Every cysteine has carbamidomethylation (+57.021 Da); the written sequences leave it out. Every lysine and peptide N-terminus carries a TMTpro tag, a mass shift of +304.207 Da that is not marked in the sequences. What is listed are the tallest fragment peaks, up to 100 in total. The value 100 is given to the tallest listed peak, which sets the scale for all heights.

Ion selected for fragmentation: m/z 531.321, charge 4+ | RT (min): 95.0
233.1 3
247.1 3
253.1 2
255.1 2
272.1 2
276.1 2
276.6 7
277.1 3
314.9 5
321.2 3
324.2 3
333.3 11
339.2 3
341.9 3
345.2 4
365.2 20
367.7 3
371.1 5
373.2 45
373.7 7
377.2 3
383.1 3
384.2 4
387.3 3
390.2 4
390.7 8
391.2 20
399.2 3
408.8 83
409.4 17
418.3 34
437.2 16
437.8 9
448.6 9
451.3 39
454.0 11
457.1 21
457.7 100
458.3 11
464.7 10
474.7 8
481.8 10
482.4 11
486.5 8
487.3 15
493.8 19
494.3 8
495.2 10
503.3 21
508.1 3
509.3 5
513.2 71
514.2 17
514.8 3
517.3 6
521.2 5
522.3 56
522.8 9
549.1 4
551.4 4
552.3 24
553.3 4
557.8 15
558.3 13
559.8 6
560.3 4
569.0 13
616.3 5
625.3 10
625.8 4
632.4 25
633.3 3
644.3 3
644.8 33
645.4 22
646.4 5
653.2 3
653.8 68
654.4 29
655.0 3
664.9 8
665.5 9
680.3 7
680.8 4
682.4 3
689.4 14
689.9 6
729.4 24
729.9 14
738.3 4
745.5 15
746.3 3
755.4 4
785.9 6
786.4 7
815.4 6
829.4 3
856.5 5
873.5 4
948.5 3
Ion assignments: 333.3 -> y3++ | 373.2 -> b4++ | 408.8 -> b5++ | 451.3 -> y1 | 493.8 -> b7++ | 503.3 -> b2 | 552.3 -> y2 | 553.3 -> y2 13C | 569.0 -> y7++ | 625.3 -> y8++ | 632.4 -> b3 | 633.3 -> b3 13C | 644.8 -> y9-H2O++ | 653.8 -> y9++ | 665.5 -> y3 | 689.4 -> y10++ | 729.4 -> b11++ | 745.5 -> b4 | 746.3 -> b4 13C | 873.5 -> b6
Possible identities: {"VVELAGLDNLELTK": "99%"}
Molecular formula: C83[13C]14H166N18[15N]4O29; Calculated mass: 2121.2542 Da; Cleavages seen: 9 of 13; Protein's organism: Streptomyces formicae

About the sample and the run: Organism: Streptomyces formicae. Sample details: material: whole-cell biomass; medium: SFM agar; time: 5 days growth. The protease here was trypsin. Spectra were acquired by CID fragmentation; the instrument was Orbitrap Eclipse. Low-resolution MS/MS; allow 0.5 m/z on fragment masses.